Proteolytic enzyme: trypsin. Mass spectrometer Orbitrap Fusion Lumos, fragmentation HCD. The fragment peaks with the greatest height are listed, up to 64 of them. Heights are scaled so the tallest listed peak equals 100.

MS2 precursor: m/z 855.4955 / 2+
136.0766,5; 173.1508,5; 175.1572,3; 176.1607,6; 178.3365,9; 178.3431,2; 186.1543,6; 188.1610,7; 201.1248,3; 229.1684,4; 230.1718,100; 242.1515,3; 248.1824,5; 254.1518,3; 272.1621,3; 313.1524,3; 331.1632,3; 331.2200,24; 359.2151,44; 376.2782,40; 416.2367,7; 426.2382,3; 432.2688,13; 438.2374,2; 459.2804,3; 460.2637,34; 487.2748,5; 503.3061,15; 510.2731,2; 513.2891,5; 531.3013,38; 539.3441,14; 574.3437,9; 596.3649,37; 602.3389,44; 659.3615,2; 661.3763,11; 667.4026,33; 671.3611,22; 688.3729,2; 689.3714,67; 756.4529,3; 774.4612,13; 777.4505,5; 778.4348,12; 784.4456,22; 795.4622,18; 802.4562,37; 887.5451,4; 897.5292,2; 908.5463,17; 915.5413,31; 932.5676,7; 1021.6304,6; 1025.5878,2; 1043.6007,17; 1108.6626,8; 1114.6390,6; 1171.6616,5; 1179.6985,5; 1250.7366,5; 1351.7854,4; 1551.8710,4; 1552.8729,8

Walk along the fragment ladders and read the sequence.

The neutral mass of the precursor (m/z 855.4955, 2+) is 1708.976 Da.

y ions: C-terminus first, starting mass water plus a proton (19.018):
y1 376.2782: +357.2604 = K(+229.16)
y2 539.3441: +163.0659 = Y
y3 596.3649: +57.0208 = G
y4 667.4026: +71.0377 = A
y5 795.4622: +128.0596 = Q
y6 908.5463: +113.0841 = L/I
y7 1021.6304: +113.0841 = L/I
y8 1108.6626: +87.0322 = S
y9 1179.6985: +71.0359 = A
y10 1250.7366: +71.0381 = A
y11 1351.7854: +101.0488 = T
Intact peptide (MH+) less the final y ion: 358.20 = E with the terminal +229.16

From a start of one proton (1.007), the b ions read from the N-terminal end:
b1 359.2151: +358.2078 = E with the terminal +229.16
b2 460.2637: +101.0486 = T
b3 531.3013: +71.0376 = A
b4 602.3389: +71.0376 = A
b5 689.3714: +87.0325 = S
b6 802.4562: +113.0848 = L/I
b7 915.5413: +113.0851 = L/I
b8 1043.6007: +128.0594 = Q
b9 1114.6390: +71.0383 = A
b10 1171.6616: +57.0226 = G
Subtracting water and the last b ion from MH+: 520.31 = a gap that fits K(+229.16) + Y (order open)

The matched peptide reads [TMT6plex]-ETAASLLQAGYK[TMT6plex] and has a calculated mass of 1708.977 Da. The steps do not tell L from I, so the letters chosen there are not shown by the ladders.

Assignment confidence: very high, 99%
Peak identities: 230.17 -> tag ion, 689.37 -> b5, 359.22 -> b1, 602.34 -> b4, 376.28 -> y1, 531.30 -> b3, 596.36 -> y3, 802.46 -> b6, 460.26 -> b2, 667.40 -> y4, 915.54 -> b7, 331.22 -> a1, 784.45 -> b6-H2O, 671.36 -> b5-H2O, 795.46 -> y5, 908.55 -> y6, 1043.60 -> b8, 503.31 -> a3, 539.34 -> y2, 774.46 -> a6, 432.27 -> a2, 778.43 -> y5-NH3, 661.38 -> a5, 574.34 -> a4, 1108.66 -> y8, 1114.64 -> b9, 1021.63 -> y7, 1171.66 -> b10, 513.29 -> b3-H2O, 1179.70 -> y9, 136.08 -> Y immonium, 1250.74 -> y10, 1351.79 -> y11, 887.55 -> a7, 254.15 -> internal-ASL-H2O, 201.12 -> internal-SL, 242.15 -> internal-LQ, 331.16 -> internal-TAAS, 272.16 -> internal-ASL, 1025.59 -> b8-H2O, 897.53 -> b7-H2O